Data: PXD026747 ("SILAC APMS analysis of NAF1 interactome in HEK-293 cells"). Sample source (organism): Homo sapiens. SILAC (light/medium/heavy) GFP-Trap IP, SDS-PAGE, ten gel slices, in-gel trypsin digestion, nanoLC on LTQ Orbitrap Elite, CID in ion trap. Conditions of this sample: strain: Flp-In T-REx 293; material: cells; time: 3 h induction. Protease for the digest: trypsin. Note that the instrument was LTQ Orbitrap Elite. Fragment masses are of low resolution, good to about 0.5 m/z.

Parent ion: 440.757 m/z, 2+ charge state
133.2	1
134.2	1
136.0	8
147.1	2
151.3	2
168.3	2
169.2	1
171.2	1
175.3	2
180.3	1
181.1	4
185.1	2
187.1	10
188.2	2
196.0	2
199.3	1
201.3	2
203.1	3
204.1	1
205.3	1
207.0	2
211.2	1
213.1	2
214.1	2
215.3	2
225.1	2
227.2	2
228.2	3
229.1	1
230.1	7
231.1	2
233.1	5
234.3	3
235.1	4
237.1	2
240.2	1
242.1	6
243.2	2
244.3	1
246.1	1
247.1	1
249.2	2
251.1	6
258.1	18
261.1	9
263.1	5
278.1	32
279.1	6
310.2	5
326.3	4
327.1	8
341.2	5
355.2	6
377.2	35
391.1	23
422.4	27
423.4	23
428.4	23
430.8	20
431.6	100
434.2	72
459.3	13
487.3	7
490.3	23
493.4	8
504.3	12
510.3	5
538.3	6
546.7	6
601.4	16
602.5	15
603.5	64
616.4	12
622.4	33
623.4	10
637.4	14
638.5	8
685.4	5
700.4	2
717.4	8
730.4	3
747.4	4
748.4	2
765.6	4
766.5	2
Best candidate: YNLLPEK[+4.0251], 50%; or YNILPEK[+4.0251], 50%
These differ only by I and L, which have the same mass.
Neutral mass: 879.499 Da
Annotated peaks, assuming the first:
m/z 151.3: y1
m/z 261.1: b2-NH3
m/z 278.1: b2
m/z 377.2: y3
m/z 391.1: b3
m/z 431.6: prec-H2O++
m/z 487.3: b4-NH3
m/z 490.3: y4
m/z 504.3: b4
m/z 601.4: b5
m/z 603.5: y5
m/z 700.4: y6-NH3
m/z 717.4: y6
m/z 730.4: b6